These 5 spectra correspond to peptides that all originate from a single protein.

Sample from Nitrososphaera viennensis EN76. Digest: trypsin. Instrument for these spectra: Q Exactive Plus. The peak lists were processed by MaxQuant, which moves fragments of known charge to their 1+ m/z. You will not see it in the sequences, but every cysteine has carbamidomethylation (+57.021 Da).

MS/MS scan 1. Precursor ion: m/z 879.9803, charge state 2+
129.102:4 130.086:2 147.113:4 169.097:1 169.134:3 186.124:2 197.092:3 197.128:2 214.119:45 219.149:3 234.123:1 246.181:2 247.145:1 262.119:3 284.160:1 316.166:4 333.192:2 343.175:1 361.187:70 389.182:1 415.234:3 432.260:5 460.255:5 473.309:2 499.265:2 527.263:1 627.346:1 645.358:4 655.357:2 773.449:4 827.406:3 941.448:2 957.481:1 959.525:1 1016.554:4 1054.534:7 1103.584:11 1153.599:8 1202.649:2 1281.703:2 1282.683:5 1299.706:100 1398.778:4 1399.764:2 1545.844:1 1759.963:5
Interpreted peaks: [(147.113, "y1"), (246.181, "y2"), (473.309, "y4"), (645.358, "y6"), (773.449, "y7"), (959.525, "y8"), (1016.554, "y9"), (1103.584, "y10"), (1202.649, "y11"), (1299.706, "y12"), (1398.778, "y13"), (1545.844, "y14"), (214.119, "b2"), (361.187, "b3"), (460.255, "b4"), (129.102, "y1-H2O"), (130.086, "y1-NH3"), (627.346, "y6-H2O"), (1281.703, "y12-H2O"), (1282.683, "y12-NH3"), (197.092, "b2-NH3"), (343.175, "b3-H2O"), (186.124, "a2"), (333.192, "a3"), (432.260, "a4"), (169.134, "int. VP-CO"), (197.128, "int. VP"), (219.149, "int. FV-CO"), (234.123, "int. NF-CO"), (247.145, "int. FV"), (262.119, "int. NF"), (284.160, "int. PVS"), (527.263, "int. PVSGW"), (655.357, "int. PVSGWK")]
Sequence: VNFVPVSGWKGDNLVK
ID confidence: 0.99
Competing matches: none

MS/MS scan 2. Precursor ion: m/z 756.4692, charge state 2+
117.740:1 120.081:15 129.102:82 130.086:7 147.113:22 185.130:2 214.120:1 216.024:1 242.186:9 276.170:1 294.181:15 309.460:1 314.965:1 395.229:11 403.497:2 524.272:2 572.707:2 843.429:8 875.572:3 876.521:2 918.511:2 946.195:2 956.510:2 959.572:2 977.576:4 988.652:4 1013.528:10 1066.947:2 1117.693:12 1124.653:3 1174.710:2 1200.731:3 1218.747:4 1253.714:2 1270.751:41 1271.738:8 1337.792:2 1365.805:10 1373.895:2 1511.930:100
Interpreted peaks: [(147.113, "y1"), (294.181, "y2"), (395.229, "y3"), (524.272, "y4"), (918.511, "y8"), (1270.751, "y11"), (242.186, "b2"), (875.572, "b8"), (988.652, "b9"), (1117.693, "b10"), (1218.747, "b11"), (1365.805, "b12"), (129.102, "y1-H2O"), (130.086, "y1-NH3"), (276.170, "y2-H2O"), (1253.714, "y11-NH3"), (1200.731, "b11-H2O"), (1511.930, "prec"), (120.081, "imm. F")]
Sequence: IKPVRPLAIETFK
ID confidence: 0.99
Competing matches: none

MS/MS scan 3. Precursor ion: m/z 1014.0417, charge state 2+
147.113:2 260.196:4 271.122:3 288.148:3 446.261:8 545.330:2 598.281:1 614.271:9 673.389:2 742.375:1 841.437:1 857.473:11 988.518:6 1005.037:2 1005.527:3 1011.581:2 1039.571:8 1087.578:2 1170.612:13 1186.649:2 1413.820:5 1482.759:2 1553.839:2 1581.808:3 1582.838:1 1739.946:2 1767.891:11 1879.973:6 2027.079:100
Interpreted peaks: [(147.113, "y1"), (260.196, "y2"), (446.261, "y4"), (545.330, "y5"), (673.389, "y7"), (857.473, "y9"), (988.518, "y10"), (1087.578, "y11"), (1186.649, "y12"), (1413.820, "y14"), (1739.946, "y17"), (288.148, "b2"), (614.271, "b5"), (742.375, "b6"), (841.437, "b7"), (1039.571, "b9"), (1170.612, "b10"), (1482.759, "b14"), (1581.808, "b15"), (1767.891, "b17"), (271.122, "b2-NH3"), (1011.581, "a9"), (1553.839, "a15"), (1005.037, "prec-H2O^2"), (1005.527, "prec-NH3^2"), (2027.079, "prec")]
Sequence: MRPNDKVVVMPSGAVGEIK
ID confidence: 0.99
Competing matches: none

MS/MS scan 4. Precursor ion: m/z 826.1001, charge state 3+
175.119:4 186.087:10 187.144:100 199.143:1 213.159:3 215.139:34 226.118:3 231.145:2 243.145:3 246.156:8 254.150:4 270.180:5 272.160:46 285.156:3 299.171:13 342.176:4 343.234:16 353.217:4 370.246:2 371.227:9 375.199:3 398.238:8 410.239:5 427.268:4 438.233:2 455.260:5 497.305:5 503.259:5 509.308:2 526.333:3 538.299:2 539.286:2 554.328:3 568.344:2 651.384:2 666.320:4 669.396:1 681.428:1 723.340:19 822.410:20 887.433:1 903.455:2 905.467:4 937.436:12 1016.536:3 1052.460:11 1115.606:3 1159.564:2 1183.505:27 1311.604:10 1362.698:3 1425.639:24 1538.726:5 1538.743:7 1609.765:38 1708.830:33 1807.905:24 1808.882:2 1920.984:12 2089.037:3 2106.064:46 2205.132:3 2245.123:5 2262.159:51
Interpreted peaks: [(175.119, "y1"), (246.156, "y2"), (375.199, "y3"), (503.259, "y4"), (666.320, "y5"), (723.340, "y6"), (822.410, "y7"), (937.436, "y8"), (1052.460, "y9"), (1183.505, "y10"), (1311.604, "y11"), (1425.639, "y12"), (1538.726, "y13"), (1609.765, "y14"), (1708.830, "y15"), (1807.905, "y16"), (1920.984, "y17"), (2106.064, "y19"), (2205.132, "y20"), (2262.159, "y21"), (215.139, "b2"), (272.160, "b3"), (371.227, "b4"), (669.396, "b7"), (2089.037, "y19-NH3"), (2245.123, "y21-NH3"), (254.150, "b3-H2O"), (353.217, "b4-H2O"), (410.239, "b5-H2O"), (538.299, "b6-H2O"), (539.286, "b6-NH3"), (651.384, "b7-H2O"), (187.144, "a2"), (343.234, "a4"), (186.087, "int. GQ"), (199.143, "int. VV"), (213.159, "int. IV"), (243.145, "int. NK"), (270.180, "int. LGV"), (285.156, "int. VGQ"), (299.171, "int. GQI"), (342.176, "int. GVGQ"), (398.238, "int. VGQI"), (427.268, "int. ALNK")]
Sequence: TLGVGQIVVALNKMDDVGYQEAR
ID confidence: 0.99
Competing matches: none

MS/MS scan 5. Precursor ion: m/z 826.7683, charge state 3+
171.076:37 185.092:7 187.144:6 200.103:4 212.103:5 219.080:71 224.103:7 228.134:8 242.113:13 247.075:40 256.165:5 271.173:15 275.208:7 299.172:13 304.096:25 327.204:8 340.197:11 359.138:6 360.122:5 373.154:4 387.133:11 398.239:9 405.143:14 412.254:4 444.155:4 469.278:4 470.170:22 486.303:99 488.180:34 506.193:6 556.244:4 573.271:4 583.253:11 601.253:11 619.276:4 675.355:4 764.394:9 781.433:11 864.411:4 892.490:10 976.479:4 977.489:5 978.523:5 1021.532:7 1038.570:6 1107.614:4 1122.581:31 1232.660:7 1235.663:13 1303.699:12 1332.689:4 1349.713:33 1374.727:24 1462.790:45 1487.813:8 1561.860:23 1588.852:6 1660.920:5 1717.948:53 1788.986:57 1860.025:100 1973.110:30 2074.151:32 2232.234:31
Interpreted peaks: [(275.208, "y2"), (486.303, "y4"), (764.394, "y6"), (892.490, "y7"), (1021.532, "y8"), (1122.581, "y9"), (1235.663, "y10"), (1349.713, "y11"), (675.355, "y11^2"), (1462.790, "y12"), (1561.860, "y13"), (781.433, "y13^2"), (1660.920, "y14"), (1717.948, "y15"), (1788.986, "y16"), (1860.025, "y17"), (1973.110, "y18"), (2074.151, "y19"), (2232.234, "y21"), (247.075, "b2"), (304.096, "b3"), (405.143, "b4"), (506.193, "b5"), (619.276, "b6"), (469.278, "y4-NH3"), (1332.689, "y11-NH3"), (1107.614, "y21-H2O^2"), (387.133, "b4-H2O"), (488.180, "b5-H2O"), (219.080, "a2"), (200.103, "int. AAG"), (212.103, "int. PN"), (228.134, "int. LN"), (256.165, "int. IAA"), (299.172, "int. AAGV"), (327.204, "int. VLN"), (340.197, "int. PNK")]
Sequence: DMGTTIAAGVVLNITEKYDPNKK
ID confidence: 0.99
Competing matches: none

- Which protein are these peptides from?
  Elongation factor 1-alpha (ef1a, A0A060HQ54).

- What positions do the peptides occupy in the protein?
  TLGVGQIVVALNKMDDVGYQEAR (144-166), VNFVPVSGWKGDNLVK (188-203), MRPNDKVVVMPSGAVGEIK (260-278), IKPVRPLAIETFK (391-403), DMGTTIAAGVVLNITEKYDPNKK (415-437).

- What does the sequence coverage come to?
  A total of 94 of 437 residues (22%).